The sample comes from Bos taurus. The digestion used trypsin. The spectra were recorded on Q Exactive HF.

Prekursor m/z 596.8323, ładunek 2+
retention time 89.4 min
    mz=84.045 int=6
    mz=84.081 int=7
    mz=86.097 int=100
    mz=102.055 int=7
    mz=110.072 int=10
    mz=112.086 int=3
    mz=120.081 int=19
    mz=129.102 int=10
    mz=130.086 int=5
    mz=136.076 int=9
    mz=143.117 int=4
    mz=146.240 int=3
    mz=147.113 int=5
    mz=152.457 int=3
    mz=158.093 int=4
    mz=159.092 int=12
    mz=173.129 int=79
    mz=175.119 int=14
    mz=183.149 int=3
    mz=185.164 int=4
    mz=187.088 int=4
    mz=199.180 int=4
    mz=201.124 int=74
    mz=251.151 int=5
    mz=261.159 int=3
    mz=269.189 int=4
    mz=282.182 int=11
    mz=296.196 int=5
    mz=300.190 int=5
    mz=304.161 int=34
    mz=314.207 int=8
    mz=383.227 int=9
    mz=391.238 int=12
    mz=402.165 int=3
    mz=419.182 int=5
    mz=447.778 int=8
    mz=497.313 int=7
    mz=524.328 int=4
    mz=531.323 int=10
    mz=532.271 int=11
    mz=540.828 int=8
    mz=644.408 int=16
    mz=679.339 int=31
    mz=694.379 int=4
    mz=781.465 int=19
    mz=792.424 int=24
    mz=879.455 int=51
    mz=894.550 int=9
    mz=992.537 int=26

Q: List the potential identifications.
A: SLLSLFLDER
Probability correct: 0.99

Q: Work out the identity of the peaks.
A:
86.097  imm L/I
173.129  a2
201.124  b2
879.455  y7
304.161  y2
679.339  y5
992.537  y8
792.424  y6
120.081  imm F
175.119  y1
532.271  y4
383.227  b4-H2O
314.207  b3
102.055  imm E
84.045  imm E-H2O
296.196  b3-H2O
158.093  y1-NH3
402.165  y3-NH3
261.159  int. LF
112.086  imm R-NH3

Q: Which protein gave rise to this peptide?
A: Dolichol kinase (DOLK, Q58CR4), residues 390 to 399.

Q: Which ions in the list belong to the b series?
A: b2 and b3.